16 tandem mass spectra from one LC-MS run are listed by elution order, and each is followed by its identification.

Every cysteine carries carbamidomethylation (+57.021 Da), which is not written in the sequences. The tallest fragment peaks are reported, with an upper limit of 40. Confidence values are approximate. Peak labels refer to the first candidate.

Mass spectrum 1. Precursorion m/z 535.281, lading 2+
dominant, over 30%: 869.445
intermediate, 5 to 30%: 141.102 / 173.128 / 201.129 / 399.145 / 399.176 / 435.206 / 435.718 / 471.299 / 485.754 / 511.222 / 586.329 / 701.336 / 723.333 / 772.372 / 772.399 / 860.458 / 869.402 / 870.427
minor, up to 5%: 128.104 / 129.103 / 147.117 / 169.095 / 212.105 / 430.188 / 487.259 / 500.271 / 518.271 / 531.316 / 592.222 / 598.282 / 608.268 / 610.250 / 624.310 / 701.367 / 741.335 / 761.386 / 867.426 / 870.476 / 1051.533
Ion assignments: y1 147.117, y4 471.299, y5 586.329, y6 701.336, y7 772.372, y8 869.445, y9^2+ 485.754, b2 201.129, y1-H2O 129.103, a2 173.128, internal-PN 212.105, internal-PADDPN 610.250
Proposed peptides:
1. VTPADDPNLK	confident, 99%

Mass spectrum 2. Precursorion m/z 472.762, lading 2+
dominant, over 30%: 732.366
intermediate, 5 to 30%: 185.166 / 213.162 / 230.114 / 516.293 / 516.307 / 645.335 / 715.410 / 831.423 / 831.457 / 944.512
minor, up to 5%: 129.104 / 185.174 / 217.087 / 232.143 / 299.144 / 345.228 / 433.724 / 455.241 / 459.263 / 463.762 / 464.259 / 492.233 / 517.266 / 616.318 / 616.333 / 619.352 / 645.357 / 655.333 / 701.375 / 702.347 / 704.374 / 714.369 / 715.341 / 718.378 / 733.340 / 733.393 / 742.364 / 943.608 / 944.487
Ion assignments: y2 232.143, y3 345.228, y4 459.263, y5 516.293, y6 645.335, y7 732.366, y8 831.423, b2 213.162, y7-H2O 714.369, y7-NH3 715.341, a2 185.166, prec-H2O^2+ 463.762, prec-NH3^2+ 464.259
Proposed peptides:
1. LVSEGNLGR	confident, 99%

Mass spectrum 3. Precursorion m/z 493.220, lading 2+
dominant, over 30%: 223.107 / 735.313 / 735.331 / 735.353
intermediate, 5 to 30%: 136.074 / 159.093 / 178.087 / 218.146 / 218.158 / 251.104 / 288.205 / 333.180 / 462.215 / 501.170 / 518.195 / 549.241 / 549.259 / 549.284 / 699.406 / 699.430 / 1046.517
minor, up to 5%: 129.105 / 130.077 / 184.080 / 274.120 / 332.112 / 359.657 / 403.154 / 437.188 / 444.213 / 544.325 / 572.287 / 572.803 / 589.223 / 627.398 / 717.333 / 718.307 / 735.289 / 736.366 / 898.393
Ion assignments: y2 218.146, y3 333.180, y4 462.215, y5 549.259, y6 735.331, y7 898.393, b2 251.104, b3 437.188, y4-H2O 444.213, y6-H2O 717.333, y6-NH3 718.307, y6-NH3^2+ 359.657, a2 223.107, internal-WS 274.120, internal-SED 332.112, Imm-Y 136.074, Imm-W 159.093
Proposed peptides:
1. SYWSEDAK	confident, 99%

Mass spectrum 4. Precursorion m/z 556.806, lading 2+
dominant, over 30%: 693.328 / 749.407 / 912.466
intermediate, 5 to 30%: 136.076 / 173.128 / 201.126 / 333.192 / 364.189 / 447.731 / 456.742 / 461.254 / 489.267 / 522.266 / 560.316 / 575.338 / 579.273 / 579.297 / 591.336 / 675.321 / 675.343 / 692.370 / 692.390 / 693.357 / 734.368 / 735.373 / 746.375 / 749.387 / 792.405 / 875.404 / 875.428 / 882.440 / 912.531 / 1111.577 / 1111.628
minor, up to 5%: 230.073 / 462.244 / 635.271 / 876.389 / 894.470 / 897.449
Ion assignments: y5 591.336, y6 692.390, y7 749.407, y8 912.466, y8^2+ 456.742, b2 201.126, b3 364.189, b5 522.266, y6-NH3 675.343, y8-H2O 894.470, y8-H2O^2+ 447.731, a2 173.128, Imm-Y 136.076
Proposed peptides:
1. SIYGTTETIK	probable, 90%

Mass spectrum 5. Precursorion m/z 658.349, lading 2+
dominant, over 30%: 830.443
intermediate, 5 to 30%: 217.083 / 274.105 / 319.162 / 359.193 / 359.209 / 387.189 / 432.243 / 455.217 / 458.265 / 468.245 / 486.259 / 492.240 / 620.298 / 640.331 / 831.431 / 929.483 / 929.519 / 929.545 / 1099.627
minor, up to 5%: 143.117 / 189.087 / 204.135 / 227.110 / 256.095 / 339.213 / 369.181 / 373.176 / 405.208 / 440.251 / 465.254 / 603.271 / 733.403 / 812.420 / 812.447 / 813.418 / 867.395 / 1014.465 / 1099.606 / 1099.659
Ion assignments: y4 405.208, y5 492.240, y6 620.298, y8 830.443, y9 929.519, y9^2+ 465.254, y11 1099.606, b2 217.083, b3 274.105, b4 387.189, b5 486.259, y6-NH3 603.271, y8-H2O 812.420, y8-NH3 813.418, b3-H2O 256.095, b4-H2O 369.181, b5-H2O 468.245, a2 189.087, a4 359.193, a5 458.265
Proposed peptides:
1. SEGIVPIQSGSNK	confident, 99%

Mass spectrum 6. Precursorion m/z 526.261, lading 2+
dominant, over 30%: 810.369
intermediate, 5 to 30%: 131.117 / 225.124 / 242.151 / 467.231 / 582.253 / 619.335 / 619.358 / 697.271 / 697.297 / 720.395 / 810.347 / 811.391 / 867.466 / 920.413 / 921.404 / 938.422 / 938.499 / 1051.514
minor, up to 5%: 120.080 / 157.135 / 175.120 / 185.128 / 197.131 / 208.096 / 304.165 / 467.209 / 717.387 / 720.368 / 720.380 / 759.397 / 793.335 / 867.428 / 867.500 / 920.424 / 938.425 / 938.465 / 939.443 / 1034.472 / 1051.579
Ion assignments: y1 175.120, y2 304.165, y3 467.231, y4 582.253, y5 697.271, y6 810.369, y7 938.422, b2 242.151, y6-NH3 793.335, y7-H2O 920.413, y7-NH3 921.404, b2-NH3 225.124, prec 1051.514
Proposed peptides:
1. IQLDDYER	confident, 99%

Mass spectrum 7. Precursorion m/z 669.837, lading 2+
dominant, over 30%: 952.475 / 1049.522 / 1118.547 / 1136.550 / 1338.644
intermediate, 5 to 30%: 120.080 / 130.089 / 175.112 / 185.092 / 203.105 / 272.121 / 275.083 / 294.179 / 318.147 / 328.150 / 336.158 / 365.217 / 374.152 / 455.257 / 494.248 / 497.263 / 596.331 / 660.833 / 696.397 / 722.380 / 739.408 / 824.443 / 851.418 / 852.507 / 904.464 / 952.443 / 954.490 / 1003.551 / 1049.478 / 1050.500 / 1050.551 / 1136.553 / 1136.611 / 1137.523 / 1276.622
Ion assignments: y2 294.179, y3 365.217, y6 722.380, y7 851.418, y8 952.475, y9 1049.522, y10 1136.550, b2 203.105, y1-NH3 130.089, y10-H2O 1118.547, b2-H2O 185.092, b3-H2O 272.121, a2 175.112, prec-H2O^2+ 660.833, prec 1338.644, internal-PTE 328.150, Imm-F 120.080
Proposed peptides:
1. TTSPTEVEEAFK	probable, 90%

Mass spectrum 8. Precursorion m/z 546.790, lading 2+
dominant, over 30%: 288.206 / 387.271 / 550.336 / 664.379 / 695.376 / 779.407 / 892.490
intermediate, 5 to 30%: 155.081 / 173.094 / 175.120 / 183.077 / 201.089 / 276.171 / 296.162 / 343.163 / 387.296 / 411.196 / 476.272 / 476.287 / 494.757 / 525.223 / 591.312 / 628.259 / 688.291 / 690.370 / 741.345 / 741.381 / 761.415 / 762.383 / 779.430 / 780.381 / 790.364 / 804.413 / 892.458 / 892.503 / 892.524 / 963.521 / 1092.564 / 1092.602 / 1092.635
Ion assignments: y1 175.120, y2 288.206, y3 387.271, y4 550.336, y5 664.379, y6 779.407, y7 892.490, y8 963.521, b2 201.089, y6-NH3 762.383, b2-H2O 183.077, b3-H2O 296.162, b5-H2O 525.223, b6-H2O 688.291, a2 173.094, prec 1092.564, internal-LDN 343.163
Proposed peptides:
1. EALDNYVIR	confident, 99%

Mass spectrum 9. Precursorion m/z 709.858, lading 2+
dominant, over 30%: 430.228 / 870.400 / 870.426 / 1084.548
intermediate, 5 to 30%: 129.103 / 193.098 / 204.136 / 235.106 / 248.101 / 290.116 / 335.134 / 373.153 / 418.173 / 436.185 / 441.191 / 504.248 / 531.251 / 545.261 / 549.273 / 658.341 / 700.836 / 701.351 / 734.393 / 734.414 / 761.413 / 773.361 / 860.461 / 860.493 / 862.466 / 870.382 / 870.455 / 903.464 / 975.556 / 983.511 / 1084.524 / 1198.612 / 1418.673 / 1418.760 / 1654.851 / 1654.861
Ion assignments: y2 204.136, y7 761.413, y8 860.461, y1-H2O 129.103, prec-H2O^2+ 700.836, prec-NH3^2+ 701.351
Proposed peptides:
1. NEDTVVIDIESGK	probable, 90%

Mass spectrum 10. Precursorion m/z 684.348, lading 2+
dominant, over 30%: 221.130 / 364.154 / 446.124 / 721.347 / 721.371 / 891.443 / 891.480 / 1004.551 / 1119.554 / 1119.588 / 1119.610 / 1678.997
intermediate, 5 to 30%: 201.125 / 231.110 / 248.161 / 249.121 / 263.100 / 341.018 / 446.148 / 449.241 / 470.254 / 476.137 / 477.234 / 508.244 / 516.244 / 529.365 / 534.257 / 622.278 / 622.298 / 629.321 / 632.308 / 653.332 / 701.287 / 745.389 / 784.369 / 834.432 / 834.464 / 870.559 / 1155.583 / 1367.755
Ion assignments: y2 248.161, y4 508.244, y5 622.278, y6 721.347, y7 834.432, y8 891.443, y9 1004.551, y10 1119.588, b2 249.121, b3 364.154, b4 477.234, b5 534.257, b2-H2O 231.110, b5-H2O 516.244, b6-H2O 629.321, a2 221.130, a4 449.241
Proposed peptides:
1. TFDIGIVNMETK	confident, 99%

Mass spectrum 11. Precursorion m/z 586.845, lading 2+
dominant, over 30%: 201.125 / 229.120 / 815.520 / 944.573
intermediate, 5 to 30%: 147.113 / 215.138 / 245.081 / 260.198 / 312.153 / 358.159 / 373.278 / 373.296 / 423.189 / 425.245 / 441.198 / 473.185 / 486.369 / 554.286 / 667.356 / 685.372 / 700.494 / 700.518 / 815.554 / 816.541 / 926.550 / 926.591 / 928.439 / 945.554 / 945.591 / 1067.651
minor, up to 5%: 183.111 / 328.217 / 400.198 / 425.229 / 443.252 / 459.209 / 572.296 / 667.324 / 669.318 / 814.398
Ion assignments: y1 147.113, y2 260.198, y3 373.278, y4 486.369, y6 700.494, y7 815.520, y8 944.573, b2 229.120, b3 358.159, b4 473.185, y8-H2O 926.550, b6-H2O 669.318, a2 201.125, internal-LT 215.138, internal-DLTI 443.252, internal-EDLT 459.209
Proposed peptides:
1. DLEDLTILIK	confident, 99%

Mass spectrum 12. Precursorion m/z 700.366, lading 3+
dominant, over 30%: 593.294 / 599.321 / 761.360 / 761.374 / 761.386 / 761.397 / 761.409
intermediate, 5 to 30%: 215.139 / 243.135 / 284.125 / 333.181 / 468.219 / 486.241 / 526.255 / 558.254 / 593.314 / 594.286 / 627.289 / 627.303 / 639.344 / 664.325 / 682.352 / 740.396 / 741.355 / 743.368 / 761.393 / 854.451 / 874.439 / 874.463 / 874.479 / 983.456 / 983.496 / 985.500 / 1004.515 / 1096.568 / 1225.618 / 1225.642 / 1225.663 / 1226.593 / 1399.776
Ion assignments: y3 333.181, y5 593.294, y6 664.325, y7 761.386, y8 874.463, y18^2+ 985.500, b2 243.135, b4 486.241, b5 599.321, b8 854.451, b9 983.496, b10 1096.568, b11 1225.618, y7-H2O 743.368, b4-H2O 468.219, b6-H2O 682.352, a2 215.139, internal-PGE 284.125, internal-PGEIE 526.255
Proposed peptides:
1. EIWGITPGEIELPAPYEGK	confident, 99%

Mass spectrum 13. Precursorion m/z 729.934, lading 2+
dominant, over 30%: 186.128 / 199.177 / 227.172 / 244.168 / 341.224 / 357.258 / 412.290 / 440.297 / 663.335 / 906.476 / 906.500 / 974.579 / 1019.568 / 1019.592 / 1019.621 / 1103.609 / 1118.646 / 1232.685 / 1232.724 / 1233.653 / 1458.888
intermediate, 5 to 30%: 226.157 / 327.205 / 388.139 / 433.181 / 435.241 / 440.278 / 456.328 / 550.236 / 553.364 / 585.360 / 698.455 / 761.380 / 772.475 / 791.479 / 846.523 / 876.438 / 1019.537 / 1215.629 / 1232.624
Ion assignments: y2 244.168, y7 791.479, y8 906.500, y9 1019.568, y10 1118.646, y11 1232.685, b2 227.172, b3 341.224, b5 553.364, y2-H2O 226.157, a2 199.177, internal-LNV 327.205
Proposed peptides:
1. LLNVLDTSFVIPK	confident, 99%

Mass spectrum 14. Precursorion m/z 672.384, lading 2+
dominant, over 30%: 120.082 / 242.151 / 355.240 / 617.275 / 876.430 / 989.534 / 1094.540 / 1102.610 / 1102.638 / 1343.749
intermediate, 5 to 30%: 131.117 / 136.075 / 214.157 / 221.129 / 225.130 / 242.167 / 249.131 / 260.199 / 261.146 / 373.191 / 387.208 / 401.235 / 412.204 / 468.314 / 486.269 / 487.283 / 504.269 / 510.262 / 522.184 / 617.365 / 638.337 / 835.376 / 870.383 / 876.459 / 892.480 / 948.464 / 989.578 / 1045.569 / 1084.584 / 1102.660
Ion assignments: y2 260.199, y4 504.269, y7 876.459, y8 989.534, y9 1102.610, b2 242.151, b3 355.240, b4 468.314, b9 1084.584, y8-H2O^2+ 486.269, a2 214.157, internal-ICV 373.191, internal-IIC 387.208
Proposed peptides:
1. LQIICVIEDLK	confident, 99%

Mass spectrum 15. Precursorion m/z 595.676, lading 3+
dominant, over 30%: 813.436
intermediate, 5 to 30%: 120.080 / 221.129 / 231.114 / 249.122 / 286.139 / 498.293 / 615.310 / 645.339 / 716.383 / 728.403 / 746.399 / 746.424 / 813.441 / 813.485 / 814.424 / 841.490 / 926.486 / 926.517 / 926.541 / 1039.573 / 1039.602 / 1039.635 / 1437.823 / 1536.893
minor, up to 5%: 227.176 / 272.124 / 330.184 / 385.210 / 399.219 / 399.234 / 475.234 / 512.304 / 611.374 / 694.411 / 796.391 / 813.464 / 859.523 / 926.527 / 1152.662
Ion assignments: y3 475.234, y5 645.339, y6 716.383, y7 813.436, y8 926.517, y9 1039.602, y13 1437.823, y14 1536.893, b2 249.122, b7 746.399, b2-H2O 231.114, b3-H2O 330.184, b6-H2O 615.310, b7-H2O 728.403, b8-H2O 841.490, a2 221.129, internal-LI 227.176, internal-VGD 272.124, internal-GDL 286.139, Imm-F 120.080
Proposed peptides:
1. FTVGDLIILPAGIYHR	confident, 99%

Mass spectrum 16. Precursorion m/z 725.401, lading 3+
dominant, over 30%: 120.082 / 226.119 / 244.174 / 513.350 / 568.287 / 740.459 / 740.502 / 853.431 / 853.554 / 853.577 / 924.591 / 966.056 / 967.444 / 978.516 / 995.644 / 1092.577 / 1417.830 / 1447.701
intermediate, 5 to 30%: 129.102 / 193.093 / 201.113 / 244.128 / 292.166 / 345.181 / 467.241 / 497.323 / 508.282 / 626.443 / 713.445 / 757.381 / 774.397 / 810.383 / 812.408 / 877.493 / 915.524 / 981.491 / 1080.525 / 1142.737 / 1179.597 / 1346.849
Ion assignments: y4 513.350, y5 626.443, y7 853.554, y8 924.591, y9 995.644, y13 1417.830, y18^2+ 915.524, y19^2+ 966.056, b2 244.128, b3 345.181, b8 757.381, b12 1179.597, y1-H2O 129.102, b2-H2O 226.119, internal-NLLR 497.323, Imm-F 120.082
Proposed peptides:
1. DKTGAANVAGFFAALNLLRPK	probable, 90%

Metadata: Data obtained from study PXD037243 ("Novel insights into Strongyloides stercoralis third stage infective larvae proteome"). Sampled organism(s): Strongyloides stercoralis. Conditions of this sample: material: infective third-stage larvae (iL3); time: 3 days agar plate culture; extract: RapiGest SF in TEAB lysate, tryptic digest. The digesting enzyme was trypsin. Spectrometer: TripleTOF 5600.